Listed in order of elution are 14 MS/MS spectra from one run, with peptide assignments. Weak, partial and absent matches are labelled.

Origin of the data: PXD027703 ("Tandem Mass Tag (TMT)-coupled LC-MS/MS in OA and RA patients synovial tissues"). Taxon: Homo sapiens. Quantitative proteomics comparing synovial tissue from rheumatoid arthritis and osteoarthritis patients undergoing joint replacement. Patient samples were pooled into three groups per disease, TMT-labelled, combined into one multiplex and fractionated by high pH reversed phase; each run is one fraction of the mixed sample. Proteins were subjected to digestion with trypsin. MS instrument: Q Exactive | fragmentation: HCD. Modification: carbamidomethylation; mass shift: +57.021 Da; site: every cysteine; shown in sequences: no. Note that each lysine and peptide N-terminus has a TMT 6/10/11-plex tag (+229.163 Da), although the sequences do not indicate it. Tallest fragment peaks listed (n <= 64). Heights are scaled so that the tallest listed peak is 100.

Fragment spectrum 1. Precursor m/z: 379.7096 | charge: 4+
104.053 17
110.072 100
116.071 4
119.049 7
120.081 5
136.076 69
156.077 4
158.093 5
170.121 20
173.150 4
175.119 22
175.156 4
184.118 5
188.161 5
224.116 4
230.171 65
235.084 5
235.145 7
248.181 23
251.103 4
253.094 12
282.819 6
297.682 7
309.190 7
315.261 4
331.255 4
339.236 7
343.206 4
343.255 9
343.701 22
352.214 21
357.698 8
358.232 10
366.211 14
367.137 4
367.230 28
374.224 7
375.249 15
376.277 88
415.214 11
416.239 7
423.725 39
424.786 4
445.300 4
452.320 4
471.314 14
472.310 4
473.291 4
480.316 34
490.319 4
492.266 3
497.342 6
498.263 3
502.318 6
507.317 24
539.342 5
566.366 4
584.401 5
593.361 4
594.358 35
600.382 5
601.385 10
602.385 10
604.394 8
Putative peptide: HLNHDYMK
Probability: 0.99
Runners-up: none found
Precursor error: +1.5 ppm
Protein match: Protein Niban 1 (NIBAN1, Q9BZQ8)
Identified fragments:
| m/z | ion |
|---|---|
| 376.28 | y1 |
| 507.32 | y2 |
| 367.23 | b1 |
| 184.12 | b1 2+ |
| 480.32 | b2 |
| 594.36 | b3 |
| 297.68 | b3 2+ |
| 366.21 | b4 2+ |
| 423.73 | b5 2+ |
| 282.82 | b5 3+ |
| 357.70 | b4-NH3 2+ |
| 415.21 | b5-NH3 2+ |
| 339.24 | a1 |
| 452.32 | a2 |
| 566.37 | a3 |
| 253.09 | HD internal |
| 367.14 | NHD internal |
| 104.05 | imm. M |
| 110.07 | imm. H |
| 136.08 | imm. Y |
| 230.17 | tag ion |

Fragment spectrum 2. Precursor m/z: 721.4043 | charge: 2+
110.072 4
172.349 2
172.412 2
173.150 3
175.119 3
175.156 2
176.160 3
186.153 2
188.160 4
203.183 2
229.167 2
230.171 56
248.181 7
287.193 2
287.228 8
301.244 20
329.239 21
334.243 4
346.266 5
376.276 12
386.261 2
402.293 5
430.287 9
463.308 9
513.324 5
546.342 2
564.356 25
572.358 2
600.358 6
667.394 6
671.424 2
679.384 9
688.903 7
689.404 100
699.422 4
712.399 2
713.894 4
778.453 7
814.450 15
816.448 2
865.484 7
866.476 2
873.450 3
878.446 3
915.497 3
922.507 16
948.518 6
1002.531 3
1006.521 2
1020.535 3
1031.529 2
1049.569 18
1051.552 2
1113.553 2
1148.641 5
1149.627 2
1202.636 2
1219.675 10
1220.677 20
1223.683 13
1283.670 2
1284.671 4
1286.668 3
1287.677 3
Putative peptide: VTM[Oxidation]SVDTSK
Probability: 0.99
Runners-up: none found
Precursor error: +2.8 ppm
Protein match: Immunoglobulin heavy variable 4-28 (IGHV4-28, A0A0C4DH34)
Identified fragments:
| m/z | ion |
|---|---|
| 376.28 | y1 |
| 463.31 | y2 |
| 564.36 | y3 |
| 679.38 | y4 |
| 778.45 | y5 |
| 865.48 | y6 |
| 329.24 | b1 |
| 430.29 | b2 |
| 878.45 | b6 |
| 546.34 | y3-H2O |
| 948.52 | y7-CH4SO |
| 1049.57 | y8-CH4SO |
| 513.32 | b3-CH4SO |
| 600.36 | b4-CH4SO |
| 699.42 | b5-CH4SO |
| 814.45 | b6-CH4SO |
| 915.50 | b7-CH4SO |
| 1002.53 | b8-CH4SO |
| 301.24 | a1 |
| 402.29 | a2 |
| 689.40 | prec-CH4SO 2+ |
| 712.40 | prec-H2O 2+ |
| 230.17 | tag ion |

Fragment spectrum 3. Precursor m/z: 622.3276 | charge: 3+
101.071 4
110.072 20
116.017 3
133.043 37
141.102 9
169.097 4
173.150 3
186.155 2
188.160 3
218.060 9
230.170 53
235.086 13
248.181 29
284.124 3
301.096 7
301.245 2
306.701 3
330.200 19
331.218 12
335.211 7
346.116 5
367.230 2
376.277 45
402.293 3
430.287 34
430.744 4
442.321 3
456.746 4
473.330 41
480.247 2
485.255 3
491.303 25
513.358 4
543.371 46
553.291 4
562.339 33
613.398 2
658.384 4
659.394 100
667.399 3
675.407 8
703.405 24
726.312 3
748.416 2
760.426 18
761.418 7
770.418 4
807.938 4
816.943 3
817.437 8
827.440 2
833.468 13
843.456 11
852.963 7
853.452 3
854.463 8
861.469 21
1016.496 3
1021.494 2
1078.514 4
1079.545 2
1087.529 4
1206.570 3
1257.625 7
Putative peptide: TVLCGTCGQPADK
Probability: 0.99
Runners-up: none found
Precursor error: +1.1 ppm
Protein match: Prelamin-A/C (LMNA, P02545)
Identified fragments:
| m/z | ion |
|---|---|
| 376.28 | y1 |
| 491.30 | y2 |
| 562.34 | y3 |
| 659.39 | y4 |
| 330.20 | y4 2+ |
| 331.22 | b1 |
| 430.29 | b2 |
| 543.37 | b3 |
| 703.41 | b4 |
| 760.43 | b5 |
| 861.47 | b6 |
| 1021.49 | b7 |
| 1078.51 | b8 |
| 1206.57 | b9 |
| 770.42 | y5-NH3 |
| 827.44 | y6-NH3 |
| 1087.53 | y8-H2O |
| 843.46 | b6-H2O |
| 402.29 | a2 |
| 675.41 | a4 |
| 141.10 | PA-CO internal |
| 169.10 | PA internal |
| 218.06 | CG internal |
| 284.12 | PAD internal |
| 346.12 | CGQ internal |
| 101.07 | imm. Q |
| 133.04 | imm. C(cam) |
| 230.17 | tag ion |

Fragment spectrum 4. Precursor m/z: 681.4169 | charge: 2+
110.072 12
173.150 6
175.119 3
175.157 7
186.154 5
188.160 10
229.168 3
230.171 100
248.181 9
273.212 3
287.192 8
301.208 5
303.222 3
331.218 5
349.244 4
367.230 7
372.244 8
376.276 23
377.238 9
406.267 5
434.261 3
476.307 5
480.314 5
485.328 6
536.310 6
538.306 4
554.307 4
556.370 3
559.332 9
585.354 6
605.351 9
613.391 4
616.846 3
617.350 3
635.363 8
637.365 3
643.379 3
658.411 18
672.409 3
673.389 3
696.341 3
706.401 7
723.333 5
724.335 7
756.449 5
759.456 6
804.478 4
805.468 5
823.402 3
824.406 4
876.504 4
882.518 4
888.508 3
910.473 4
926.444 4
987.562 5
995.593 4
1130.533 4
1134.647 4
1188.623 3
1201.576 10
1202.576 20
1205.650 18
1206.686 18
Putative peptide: HLYLTEK
Probability: 0.90
Runners-up: none found
Precursor error: +5.3 ppm
Protein match: E3 ubiquitin-protein ligase UBR4 (UBR4, Q5T4S7)
Identified fragments:
| m/z | ion |
|---|---|
| 376.28 | y1 |
| 882.52 | y5 |
| 995.59 | y6 |
| 367.23 | b1 |
| 480.31 | b2 |
| 643.38 | b3 |
| 672.41 | prec-H2O 2+ |
| 110.07 | imm. H |
| 230.17 | tag ion |

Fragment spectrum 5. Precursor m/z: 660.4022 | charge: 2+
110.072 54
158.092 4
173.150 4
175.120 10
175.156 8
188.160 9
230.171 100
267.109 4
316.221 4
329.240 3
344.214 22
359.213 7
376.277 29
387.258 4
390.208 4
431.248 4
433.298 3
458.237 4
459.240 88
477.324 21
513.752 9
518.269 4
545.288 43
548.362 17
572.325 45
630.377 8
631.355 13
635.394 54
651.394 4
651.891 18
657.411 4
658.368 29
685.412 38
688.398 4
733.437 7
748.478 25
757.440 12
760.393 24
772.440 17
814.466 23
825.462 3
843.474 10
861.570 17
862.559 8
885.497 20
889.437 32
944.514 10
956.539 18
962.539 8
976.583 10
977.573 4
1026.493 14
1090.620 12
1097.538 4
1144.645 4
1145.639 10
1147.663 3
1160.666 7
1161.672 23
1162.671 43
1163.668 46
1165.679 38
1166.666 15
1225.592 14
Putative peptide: NDLISATK
Probability: 0.70
Runners-up: NDLLSATK (0.30)
Mass alone cannot separate the I and L versions.
Identified fragments under the best match:
| m/z | ion |
|---|---|
| 376.28 | y1 |
| 477.32 | y2 |
| 548.36 | y3 |
| 635.39 | y4 |
| 748.48 | y5 |
| 861.57 | y6 |
| 976.58 | y7 |
| 344.21 | b1 |
| 459.24 | b2 |
| 572.33 | b3 |
| 685.41 | b4 |
| 772.44 | b5 |
| 843.47 | b6 |
| 825.46 | b6-H2O |
| 316.22 | a1 |
| 431.25 | a2 |
| 657.41 | a4 |
| 651.39 | prec-H2O 2+ |
| 651.89 | prec-NH3 2+ |
| 230.17 | tag ion |

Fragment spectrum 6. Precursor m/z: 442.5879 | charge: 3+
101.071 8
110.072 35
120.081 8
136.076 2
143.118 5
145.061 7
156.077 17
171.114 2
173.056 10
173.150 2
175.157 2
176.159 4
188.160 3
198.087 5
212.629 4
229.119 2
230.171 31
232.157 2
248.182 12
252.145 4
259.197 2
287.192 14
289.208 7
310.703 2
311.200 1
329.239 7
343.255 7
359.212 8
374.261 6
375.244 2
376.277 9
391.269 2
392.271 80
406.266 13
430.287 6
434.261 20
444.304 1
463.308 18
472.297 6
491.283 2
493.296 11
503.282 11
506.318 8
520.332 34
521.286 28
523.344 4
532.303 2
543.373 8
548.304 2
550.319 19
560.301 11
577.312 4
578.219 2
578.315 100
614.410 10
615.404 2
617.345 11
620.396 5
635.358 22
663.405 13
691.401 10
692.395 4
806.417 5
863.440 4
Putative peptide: IYGENGSK
Probability: 0.90
Runners-up: none found
Precursor error: +2.0 ppm
Protein match: LIM domain only protein 7 (LMO7, Q8WWI1)
Identified fragments:
| m/z | ion |
|---|---|
| 376.28 | y1 |
| 463.31 | y2 |
| 232.16 | y2 2+ |
| 520.33 | y3 |
| 343.26 | b1 |
| 506.32 | b2 |
| 692.40 | b4 |
| 806.42 | b5 |
| 863.44 | b6 |
| 617.35 | y4-NH3 |
| 136.08 | imm. Y |
| 230.17 | tag ion |

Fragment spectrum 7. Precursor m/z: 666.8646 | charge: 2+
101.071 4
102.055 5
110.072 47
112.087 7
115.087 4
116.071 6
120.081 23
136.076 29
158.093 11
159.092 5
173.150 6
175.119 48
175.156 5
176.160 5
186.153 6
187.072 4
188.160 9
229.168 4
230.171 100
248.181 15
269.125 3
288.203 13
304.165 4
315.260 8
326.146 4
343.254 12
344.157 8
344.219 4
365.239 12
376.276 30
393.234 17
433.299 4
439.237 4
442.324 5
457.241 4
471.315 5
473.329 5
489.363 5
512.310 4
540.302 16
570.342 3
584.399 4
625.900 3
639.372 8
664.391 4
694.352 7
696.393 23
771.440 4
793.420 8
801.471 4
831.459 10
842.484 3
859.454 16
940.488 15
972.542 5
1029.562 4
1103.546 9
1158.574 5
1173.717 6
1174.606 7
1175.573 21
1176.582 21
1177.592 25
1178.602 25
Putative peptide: YFVGYLGER
Probability: 0.99
Runners-up: none found
Precursor error: +5.2 ppm
Protein match: Arachidonate 5-lipoxygenase-activating protein (ALOX5AP, P20292)
Identified fragments:
| m/z | ion |
|---|---|
| 175.12 | y1 |
| 304.17 | y2 |
| 694.35 | y6 |
| 793.42 | y7 |
| 940.49 | y8 |
| 393.23 | b1 |
| 540.30 | b2 |
| 639.37 | b3 |
| 696.39 | b4 |
| 859.45 | b5 |
| 972.54 | b6 |
| 1029.56 | b7 |
| 158.09 | y1-NH3 |
| 344.16 | y3-NH3 |
| 457.24 | y4-NH3 |
| 365.24 | a1 |
| 512.31 | a2 |
| 831.46 | a5 |
| 102.06 | imm. E |
| 112.09 | imm. R-NH3 |
| 120.08 | imm. F |
| 136.08 | imm. Y |
| 230.17 | tag ion |

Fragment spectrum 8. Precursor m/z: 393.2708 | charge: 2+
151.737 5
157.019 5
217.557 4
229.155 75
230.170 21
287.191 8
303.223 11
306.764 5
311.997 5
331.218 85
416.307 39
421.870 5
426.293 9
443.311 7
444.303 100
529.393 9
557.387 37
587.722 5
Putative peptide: not identified

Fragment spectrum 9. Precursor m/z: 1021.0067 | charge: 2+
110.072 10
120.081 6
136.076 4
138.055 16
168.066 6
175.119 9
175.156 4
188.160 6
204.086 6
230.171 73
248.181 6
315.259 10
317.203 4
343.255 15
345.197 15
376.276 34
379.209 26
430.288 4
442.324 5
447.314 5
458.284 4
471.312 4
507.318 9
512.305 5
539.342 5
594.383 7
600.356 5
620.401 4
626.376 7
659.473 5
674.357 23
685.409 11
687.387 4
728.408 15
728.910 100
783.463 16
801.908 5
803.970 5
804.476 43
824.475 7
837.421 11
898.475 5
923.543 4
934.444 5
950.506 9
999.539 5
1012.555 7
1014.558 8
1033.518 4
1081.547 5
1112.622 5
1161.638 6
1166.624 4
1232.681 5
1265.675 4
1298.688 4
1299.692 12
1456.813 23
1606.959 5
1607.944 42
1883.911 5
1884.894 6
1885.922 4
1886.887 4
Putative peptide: LQESCSVCLAGLDGFR
Probability: 0.90
Runners-up: none found
Precursor error: +0.8 ppm
Protein match: EMILIN-1 (EMILIN1, Q9Y6C2)
Identified fragments:
| m/z | ion |
|---|---|
| 175.12 | y1 |
| 379.21 | y3 |
| 343.26 | b1 |
| 471.31 | b2 |
| 600.36 | b3 |
| 687.39 | b4 |
| 934.44 | b6 |
| 1033.52 | b7 |
| 315.26 | a1 |
| 120.08 | imm. F |
| 230.17 | tag ion |

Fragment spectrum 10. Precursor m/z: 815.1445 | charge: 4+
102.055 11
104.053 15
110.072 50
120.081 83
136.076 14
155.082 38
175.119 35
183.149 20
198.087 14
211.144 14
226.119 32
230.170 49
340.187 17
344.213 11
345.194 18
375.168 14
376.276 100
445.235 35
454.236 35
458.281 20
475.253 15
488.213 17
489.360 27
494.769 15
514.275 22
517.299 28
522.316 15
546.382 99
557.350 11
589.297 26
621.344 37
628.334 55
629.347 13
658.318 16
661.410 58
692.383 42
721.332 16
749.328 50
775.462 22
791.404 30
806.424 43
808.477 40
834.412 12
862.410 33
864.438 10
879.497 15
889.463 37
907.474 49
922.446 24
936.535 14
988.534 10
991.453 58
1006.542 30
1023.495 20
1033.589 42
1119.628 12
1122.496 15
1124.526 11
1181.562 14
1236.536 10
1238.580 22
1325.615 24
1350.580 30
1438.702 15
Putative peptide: unassigned

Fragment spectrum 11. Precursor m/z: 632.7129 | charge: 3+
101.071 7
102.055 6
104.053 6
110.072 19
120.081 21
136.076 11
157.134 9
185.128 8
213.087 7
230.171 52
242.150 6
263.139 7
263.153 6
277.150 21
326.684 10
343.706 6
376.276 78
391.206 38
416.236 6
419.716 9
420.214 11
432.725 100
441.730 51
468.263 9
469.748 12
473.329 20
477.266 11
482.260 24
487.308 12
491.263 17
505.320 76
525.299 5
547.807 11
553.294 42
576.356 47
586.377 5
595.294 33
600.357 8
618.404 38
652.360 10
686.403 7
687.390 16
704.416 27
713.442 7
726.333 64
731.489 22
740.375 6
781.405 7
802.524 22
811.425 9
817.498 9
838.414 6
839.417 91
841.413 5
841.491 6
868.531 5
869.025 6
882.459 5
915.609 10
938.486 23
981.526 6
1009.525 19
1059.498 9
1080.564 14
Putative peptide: EGHVETVLALLEK
Probability: 0.99
Runners-up: none found
Precursor error: +1.9 ppm
Protein match: Ankyrin-1 (ANK1, P16157)
Identified fragments:
| m/z | ion |
|---|---|
| 376.28 | y1 |
| 505.32 | y2 |
| 618.40 | y3 |
| 731.49 | y4 |
| 802.52 | y5 |
| 915.61 | y6 |
| 416.24 | b2 |
| 553.29 | b3 |
| 277.15 | b3 2+ |
| 652.36 | b4 |
| 326.68 | b4 2+ |
| 781.41 | b5 |
| 391.21 | b5 2+ |
| 882.46 | b6 |
| 441.73 | b6 2+ |
| 981.53 | b7 |
| 491.26 | b7 2+ |
| 547.81 | b8 2+ |
| 487.31 | y2-H2O |
| 432.73 | b6-H2O 2+ |
| 482.26 | b7-H2O 2+ |
| 525.30 | a3 |
| 157.13 | LA-CO internal |
| 185.13 | LA internal |
| 102.06 | imm. E |
| 110.07 | imm. H |
| 230.17 | tag ion |
Probable second peptide in the scan: YSDMIVAAIQAEK (3+, m/z 633.02): y3 576.36, b3 595.29, y4 704.42, b4 726.33, y5 817.50, b5 839.42, b6 938.49, b7 1009.53, b8 1080.56

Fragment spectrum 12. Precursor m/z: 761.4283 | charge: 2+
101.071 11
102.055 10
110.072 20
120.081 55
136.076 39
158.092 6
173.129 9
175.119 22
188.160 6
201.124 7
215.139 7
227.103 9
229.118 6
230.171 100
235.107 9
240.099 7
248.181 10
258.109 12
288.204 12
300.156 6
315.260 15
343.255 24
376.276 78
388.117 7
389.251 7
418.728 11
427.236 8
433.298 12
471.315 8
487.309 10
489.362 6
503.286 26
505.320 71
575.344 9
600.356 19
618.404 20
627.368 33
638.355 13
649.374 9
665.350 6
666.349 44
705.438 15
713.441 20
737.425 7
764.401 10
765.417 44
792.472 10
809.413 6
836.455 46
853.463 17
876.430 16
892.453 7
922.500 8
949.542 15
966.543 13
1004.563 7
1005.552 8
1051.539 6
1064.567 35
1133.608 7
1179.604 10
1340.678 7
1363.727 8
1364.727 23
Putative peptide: LQEIYQELTR
Probability: 0.99
Runners-up: none found
Precursor error: +1.2 ppm
Identified fragments:
| m/z | ion |
|---|---|
| 175.12 | y1 |
| 389.25 | y3 |
| 809.41 | y6 |
| 922.50 | y7 |
| 1051.54 | y8 |
| 1179.60 | y9 |
| 343.26 | b1 |
| 471.32 | b2 |
| 600.36 | b3 |
| 713.44 | b4 |
| 1004.56 | b6 |
| 1133.61 | b7 |
| 158.09 | y1-NH3 |
| 315.26 | a1 |
| 101.07 | imm. Q |
| 102.06 | imm. E |
| 136.08 | imm. Y |
| 230.17 | tag ion |

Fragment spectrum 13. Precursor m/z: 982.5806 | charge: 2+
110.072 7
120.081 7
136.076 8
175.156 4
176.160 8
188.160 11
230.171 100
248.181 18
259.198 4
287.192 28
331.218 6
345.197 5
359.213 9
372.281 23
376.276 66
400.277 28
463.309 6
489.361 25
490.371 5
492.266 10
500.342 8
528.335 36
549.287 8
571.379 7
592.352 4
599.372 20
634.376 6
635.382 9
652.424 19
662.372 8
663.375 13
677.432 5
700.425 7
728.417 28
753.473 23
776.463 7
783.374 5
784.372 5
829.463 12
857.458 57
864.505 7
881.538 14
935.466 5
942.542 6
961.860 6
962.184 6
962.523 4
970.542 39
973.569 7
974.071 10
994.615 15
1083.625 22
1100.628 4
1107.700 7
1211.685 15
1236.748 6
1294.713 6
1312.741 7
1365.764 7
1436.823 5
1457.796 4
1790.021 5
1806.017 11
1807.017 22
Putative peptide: GIQAEEILQTYLK
Probability: 0.99
Runners-up: none found
Precursor error: +3.6 ppm
Identified fragments:
| m/z | ion |
|---|---|
| 376.28 | y1 |
| 489.36 | y2 |
| 652.42 | y3 |
| 753.47 | y4 |
| 881.54 | y5 |
| 994.62 | y6 |
| 1107.70 | y7 |
| 1236.75 | y8 |
| 1436.82 | y10 |
| 287.19 | b1 |
| 400.28 | b2 |
| 528.34 | b3 |
| 599.37 | b4 |
| 728.42 | b5 |
| 857.46 | b6 |
| 970.54 | b7 |
| 1083.63 | b8 |
| 1211.69 | b9 |
| 1312.74 | b10 |
| 864.51 | y5-NH3 |
| 1294.71 | b10-H2O |
| 1457.80 | b11-H2O |
| 259.20 | a1 |
| 372.28 | a2 |
| 500.34 | a3 |
| 571.38 | a4 |
| 700.43 | a5 |
| 829.46 | a6 |
| 942.54 | a7 |
| 973.57 | prec-H2O 2+ |
| 974.07 | prec-NH3 2+ |
| 136.08 | imm. Y |
| 230.17 | tag ion |

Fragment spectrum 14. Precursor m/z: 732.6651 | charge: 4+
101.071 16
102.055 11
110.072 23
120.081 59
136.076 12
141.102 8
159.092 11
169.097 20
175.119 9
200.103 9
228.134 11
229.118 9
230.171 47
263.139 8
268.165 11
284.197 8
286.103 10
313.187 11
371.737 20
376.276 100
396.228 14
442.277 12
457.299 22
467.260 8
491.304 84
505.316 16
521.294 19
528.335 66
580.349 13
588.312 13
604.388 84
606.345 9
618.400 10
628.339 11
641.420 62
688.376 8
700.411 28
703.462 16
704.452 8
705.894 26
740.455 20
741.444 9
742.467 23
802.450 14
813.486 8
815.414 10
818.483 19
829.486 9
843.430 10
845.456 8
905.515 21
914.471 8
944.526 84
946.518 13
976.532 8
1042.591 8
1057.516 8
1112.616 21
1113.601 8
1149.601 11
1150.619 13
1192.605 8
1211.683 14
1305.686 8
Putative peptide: GVAALTSDPAVQAIVLDTASDVLDK
Probability: 0.99
Runners-up: none found
Precursor error: +1.5 ppm
Protein match: Talin-1 (TLN1, Q9Y490)
Identified fragments:
| m/z | ion |
|---|---|
| 376.28 | y1 |
| 491.30 | y2 |
| 604.39 | y3 |
| 703.46 | y4 |
| 818.48 | y5 |
| 905.52 | y6 |
| 457.30 | b3 |
| 528.34 | b4 |
| 641.42 | b5 |
| 742.47 | b6 |
| 944.53 | b8 |
| 1112.62 | b10 |
| 1211.68 | b11 |
| 141.10 | PA-CO internal |
| 169.10 | PA internal |
| 200.10 | QA internal |
| 228.13 | VQ internal |
| 229.12 | LD internal |
| 268.17 | PAV internal |
| 284.20 | AIV internal |
| 313.19 | QAI internal |
| 396.23 | PAVQ internal |
| 467.26 | PAVQA internal |
| 580.35 | PAVQAI internal |
| 101.07 | imm. Q |
| 230.17 | tag ion |